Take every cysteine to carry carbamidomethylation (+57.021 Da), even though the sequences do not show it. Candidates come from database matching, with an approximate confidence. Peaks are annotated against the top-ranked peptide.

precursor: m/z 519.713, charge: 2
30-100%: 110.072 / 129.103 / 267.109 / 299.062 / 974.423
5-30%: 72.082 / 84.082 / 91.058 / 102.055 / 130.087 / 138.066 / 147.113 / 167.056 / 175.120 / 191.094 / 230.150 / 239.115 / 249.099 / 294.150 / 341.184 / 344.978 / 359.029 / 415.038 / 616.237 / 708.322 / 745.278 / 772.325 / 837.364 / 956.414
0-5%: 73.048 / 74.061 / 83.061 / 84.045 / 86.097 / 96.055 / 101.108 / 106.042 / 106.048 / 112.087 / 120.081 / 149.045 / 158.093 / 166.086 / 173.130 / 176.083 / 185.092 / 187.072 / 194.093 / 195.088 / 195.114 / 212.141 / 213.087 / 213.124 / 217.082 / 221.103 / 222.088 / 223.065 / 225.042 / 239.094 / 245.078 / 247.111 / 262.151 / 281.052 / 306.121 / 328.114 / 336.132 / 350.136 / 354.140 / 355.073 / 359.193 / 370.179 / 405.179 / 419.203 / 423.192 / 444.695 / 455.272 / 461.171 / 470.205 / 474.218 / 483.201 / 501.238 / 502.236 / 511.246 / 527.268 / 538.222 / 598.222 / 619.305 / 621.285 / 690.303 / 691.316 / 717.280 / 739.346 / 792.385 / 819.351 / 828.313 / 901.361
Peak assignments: 147.113 = y1, 294.150 = y2, 423.192 = y3, 538.222 = y4, 772.325 = y6, 901.361 = y7, 267.109 = b2, 354.140 = b3, 616.237 = b5, 745.278 = b6, 129.103 = y1-H2O, 130.087 = y1-NH3, 230.150 = y2-CH4SO, 359.193 = y3-CH4SO, 405.179 = y3-H2O, 474.218 = y4-CH4SO, 621.285 = y5-CH4SO, 708.322 = y6-CH4SO, 837.364 = y7-CH4SO, 249.099 = b2-H2O, 336.132 = b3-H2O, 483.201 = b4-H2O, 598.222 = b5-H2O, 828.313 = b7-CH4SO, 239.115 = a2, 217.082 = ES internal, 245.078 = DE internal, 350.136 = SFD internal, 84.045 = imm E-H2O, 84.082 = imm K-NH3, 101.108 = imm K, 102.055 = imm E, 110.072 = imm H, 120.081 = imm F
Plausible peptides:
* HESFDEM[+15.9949]K (0.99)
Modified residues: oxidation on M7
Molecular formula: C43H63N11O17S
Monoisotopic mass: 1037.4124 Da
Backbone bonds with an ion: 7 of 7
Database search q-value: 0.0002
Observed mass: 1037.411 Da
Order not fixed by the main ion series: none

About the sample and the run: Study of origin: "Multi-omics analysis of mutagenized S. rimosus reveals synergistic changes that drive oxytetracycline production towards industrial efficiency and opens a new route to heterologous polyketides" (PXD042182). The biological material was derived from Streptomyces rimosus subsp. rimosus. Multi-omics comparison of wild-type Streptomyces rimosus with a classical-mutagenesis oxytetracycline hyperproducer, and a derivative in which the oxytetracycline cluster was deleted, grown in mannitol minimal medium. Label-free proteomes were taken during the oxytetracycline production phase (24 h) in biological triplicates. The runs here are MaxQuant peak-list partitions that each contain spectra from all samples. Conditions of this sample: material: cells. Proteolysis was carried out with trypsin. MS/MS acquired on Q Exactive HF. Fragment peaks have been charge-reduced to 1+ wherever their charge could be determined.